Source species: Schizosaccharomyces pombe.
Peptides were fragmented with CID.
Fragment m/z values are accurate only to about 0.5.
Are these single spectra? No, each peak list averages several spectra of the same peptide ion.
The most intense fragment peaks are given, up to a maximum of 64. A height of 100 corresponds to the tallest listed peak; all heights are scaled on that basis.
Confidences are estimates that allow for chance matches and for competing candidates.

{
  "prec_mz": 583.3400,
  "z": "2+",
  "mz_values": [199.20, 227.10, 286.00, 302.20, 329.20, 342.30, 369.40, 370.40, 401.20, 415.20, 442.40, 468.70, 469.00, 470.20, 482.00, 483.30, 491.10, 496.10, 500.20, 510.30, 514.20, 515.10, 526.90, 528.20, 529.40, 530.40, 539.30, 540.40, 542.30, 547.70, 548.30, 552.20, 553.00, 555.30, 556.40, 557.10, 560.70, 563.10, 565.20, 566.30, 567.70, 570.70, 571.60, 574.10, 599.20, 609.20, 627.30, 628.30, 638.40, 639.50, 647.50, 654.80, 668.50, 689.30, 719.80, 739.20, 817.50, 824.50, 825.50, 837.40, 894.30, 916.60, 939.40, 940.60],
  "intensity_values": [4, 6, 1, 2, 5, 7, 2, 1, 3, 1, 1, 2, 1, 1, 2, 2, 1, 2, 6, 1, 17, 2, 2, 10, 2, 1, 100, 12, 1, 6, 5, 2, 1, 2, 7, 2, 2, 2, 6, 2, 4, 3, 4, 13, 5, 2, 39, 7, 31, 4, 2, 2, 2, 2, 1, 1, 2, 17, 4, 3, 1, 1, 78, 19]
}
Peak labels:
y5: 539.30
y8: 939.40
b5: 627.30
y6: 638.40
y8 isotope: 940.60
y7: 824.50
parent-H2O++: 574.10
y5 isotope: 540.40
b4: 528.20
b3: 342.30
b5 isotope: 628.30
b2: 227.10
a4: 500.20
y3: 329.20
a2: 199.20
y6 isotope: 639.50
y7 isotope: 825.50
b7: 837.40
Leading candidate: IIDWVPIGPR
Confidence in the match: almost certain
Chemical formula: C56H88N14O13; Intensity explained: 75%; Bond coverage: 5 of 9; Protein: Vesicular-fusion protein sec18 (sec18, Q9P7Q4); Species: Schizosaccharomyces pombe; Residues the ladder does not order: P6-I7, G8-R10